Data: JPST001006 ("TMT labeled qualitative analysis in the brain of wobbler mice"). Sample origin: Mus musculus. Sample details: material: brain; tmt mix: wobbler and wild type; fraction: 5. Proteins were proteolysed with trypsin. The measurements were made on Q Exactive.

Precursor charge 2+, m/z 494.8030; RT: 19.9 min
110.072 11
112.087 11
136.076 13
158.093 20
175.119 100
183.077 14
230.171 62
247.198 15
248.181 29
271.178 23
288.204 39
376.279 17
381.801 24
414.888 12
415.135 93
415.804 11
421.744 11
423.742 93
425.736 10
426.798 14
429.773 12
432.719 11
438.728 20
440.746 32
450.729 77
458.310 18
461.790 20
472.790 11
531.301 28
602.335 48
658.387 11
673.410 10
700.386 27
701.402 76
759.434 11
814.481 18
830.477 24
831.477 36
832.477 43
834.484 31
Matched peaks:
y1+ +R 175.119
y2+ +I 288.204
y4+ +AV 458.310
y6+ +AE 658.387
b3+ +[TMT6plex]-TAE 531.301
b4+ +A 602.335
b5+ +V 701.402
b6+ +I 814.481
y1-NH3+ 158.093
y2-NH3+ 271.178
a5+ 673.410
imm. R-NH3 112.087
whole tag 230.171
Best candidate: [TMT6plex]-TAEAVIR
Match confidence: 0.98
Molecular formula: C40[13C]4H78N11[15N]O13 | Bond coverage: 5 of 6 | Protein: Centrosomal protein of 170 kDa (Cep170, Q6A065) | Protein positions: 1170-1176